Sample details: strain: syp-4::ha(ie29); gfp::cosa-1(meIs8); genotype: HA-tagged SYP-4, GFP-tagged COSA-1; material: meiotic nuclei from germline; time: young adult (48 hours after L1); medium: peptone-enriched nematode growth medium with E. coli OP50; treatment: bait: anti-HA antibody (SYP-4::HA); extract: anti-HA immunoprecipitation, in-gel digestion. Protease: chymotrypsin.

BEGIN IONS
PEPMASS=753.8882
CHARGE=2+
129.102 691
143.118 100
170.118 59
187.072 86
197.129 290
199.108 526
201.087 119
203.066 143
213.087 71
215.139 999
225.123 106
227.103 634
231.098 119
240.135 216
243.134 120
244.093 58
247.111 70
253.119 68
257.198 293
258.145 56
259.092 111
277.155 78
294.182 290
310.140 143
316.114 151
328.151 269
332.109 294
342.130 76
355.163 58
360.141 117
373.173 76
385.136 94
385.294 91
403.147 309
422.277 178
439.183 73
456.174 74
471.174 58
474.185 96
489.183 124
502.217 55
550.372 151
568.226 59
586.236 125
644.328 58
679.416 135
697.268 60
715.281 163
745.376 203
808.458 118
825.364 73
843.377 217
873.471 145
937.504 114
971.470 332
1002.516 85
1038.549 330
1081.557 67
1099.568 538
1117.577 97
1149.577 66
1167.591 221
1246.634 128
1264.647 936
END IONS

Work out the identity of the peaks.
  294.182 y2 +KF
  422.277 y3 +K
  550.372 y4 +K
  679.416 y5 +E
  808.458 y6 +E
  937.504 y7 +E
  1038.549 y8 +T
  1167.591 y9 +E
  1264.647 y10 +P
  243.134 b2 +EL
  277.155 y2-NH3
  1149.577 y9-H2O
  1246.634 y10-H2O
  225.123 b2-H2O
  215.139 a2
  745.376 precursor-NH3²⁺
  310.140 internal-PET-H2O
  328.151 internal-PET
  342.130 internal-ETE-H2O
  360.141 internal-ETE
  385.294 internal-KKK
  489.183 internal-ETEE
  586.236 internal-PETEE
  715.281 internal-PETEEE

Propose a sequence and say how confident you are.
- ELPETEEEKKKF (0.99)

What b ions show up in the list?
b2.